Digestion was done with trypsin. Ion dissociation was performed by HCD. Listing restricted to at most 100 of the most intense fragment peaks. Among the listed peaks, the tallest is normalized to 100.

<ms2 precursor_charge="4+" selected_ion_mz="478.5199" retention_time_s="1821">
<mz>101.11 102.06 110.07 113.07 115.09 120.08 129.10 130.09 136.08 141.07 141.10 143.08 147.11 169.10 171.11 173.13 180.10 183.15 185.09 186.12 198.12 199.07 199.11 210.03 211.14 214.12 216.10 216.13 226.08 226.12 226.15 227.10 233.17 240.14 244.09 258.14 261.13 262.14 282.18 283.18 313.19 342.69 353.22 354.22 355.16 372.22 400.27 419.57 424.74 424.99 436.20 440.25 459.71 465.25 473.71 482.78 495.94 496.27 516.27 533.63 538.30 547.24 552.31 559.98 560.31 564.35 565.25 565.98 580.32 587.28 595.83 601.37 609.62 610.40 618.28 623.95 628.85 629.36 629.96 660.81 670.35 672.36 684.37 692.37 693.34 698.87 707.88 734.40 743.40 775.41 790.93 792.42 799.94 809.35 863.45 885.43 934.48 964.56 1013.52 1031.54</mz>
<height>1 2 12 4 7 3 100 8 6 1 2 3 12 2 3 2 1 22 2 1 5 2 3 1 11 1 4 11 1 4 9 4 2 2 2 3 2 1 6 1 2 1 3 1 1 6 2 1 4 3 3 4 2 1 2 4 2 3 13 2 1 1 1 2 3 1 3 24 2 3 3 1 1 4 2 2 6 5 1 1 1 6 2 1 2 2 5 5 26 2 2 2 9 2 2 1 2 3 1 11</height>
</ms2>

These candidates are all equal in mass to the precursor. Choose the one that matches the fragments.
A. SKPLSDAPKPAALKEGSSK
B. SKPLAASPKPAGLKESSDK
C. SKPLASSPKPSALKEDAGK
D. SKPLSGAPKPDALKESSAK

B

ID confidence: 0.99
Fragment ions: 101.11 immonium K | 102.06 immonium E | 129.10 y1-H2O | 130.09 y1-NH3 | 147.11 y1 | 198.12 b2-H2O | 199.11 b2-NH3 | 216.13 b2 | 226.12 internal PAG | 262.14 y2 | 282.18 internal PLA | 313.19 b3 | 353.22 internal PLAA | 419.57 y12(3+) | 424.74 y17(4+) | 424.99 y17(4+) isotope | 436.20 y4 | 440.25 internal PLAAS | 495.94 y15(3+) | 496.27 y15(3+) isotope | 516.27 y10(2+) | 533.63 y16(3+) | 547.24 y5-H2O | 564.35 internal PKPAGL | 565.25 y5 | 565.98 y17(3+) | 580.32 y11(2+) | 628.85 y12(2+) | 672.36 y13(2+) | 693.34 y6 | 698.87 y14-H2O(2+) | 707.88 y14(2+) | 734.40 y15-H2O(2+) | 743.40 y15(2+) | 790.93 y16-H2O(2+) | 799.94 y16(2+) | 863.45 y8 | 934.48 y9 | 1013.52 y10-H2O | 1031.54 y10